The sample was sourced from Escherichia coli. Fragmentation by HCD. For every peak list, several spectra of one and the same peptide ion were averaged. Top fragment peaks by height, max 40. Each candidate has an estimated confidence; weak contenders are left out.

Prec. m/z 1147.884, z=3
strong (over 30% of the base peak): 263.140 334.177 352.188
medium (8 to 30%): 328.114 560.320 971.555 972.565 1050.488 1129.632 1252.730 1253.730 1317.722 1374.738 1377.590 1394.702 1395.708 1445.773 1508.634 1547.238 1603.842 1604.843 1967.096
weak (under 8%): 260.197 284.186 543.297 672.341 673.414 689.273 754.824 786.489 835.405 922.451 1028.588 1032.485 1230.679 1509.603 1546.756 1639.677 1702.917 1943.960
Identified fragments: y2 at 260.197; int(PDD) at 328.114; b6 at 543.297; y4 at 560.320; b7 at 672.341; int(PDDMMV) at 689.273; y6 at 786.489; b8 at 835.405; y8 at 1028.588; y9 at 1129.632; y10 at 1230.679; y11 at 1317.722; y12 at 1374.738; y13 at 1445.773; y15 at 1603.842; y15 iso1 at 1604.843; y16 at 1702.917
Proposed peptides:
1. VAGIMAEYSQ[Deamidated]PDDMMVVSAAGSTTNQLINWLK (confidence 98%)
Elemental formula: C149H237N37O50S3
Calculated monoisotopic mass: 3440.6302 Da
Intensity explained: 31%
Bond coverage: 14 of 31
Source protein: Bifunctional aspartokinase/homoserine dehydrogenase 2 (metL, P00562)
Protein positions: 31-62
Protein's organism: Escherichia coli
Order not shown by the fragments: V1-A6, S9-V16, S18-A19, N25-Q26, N29-W30, L31-K32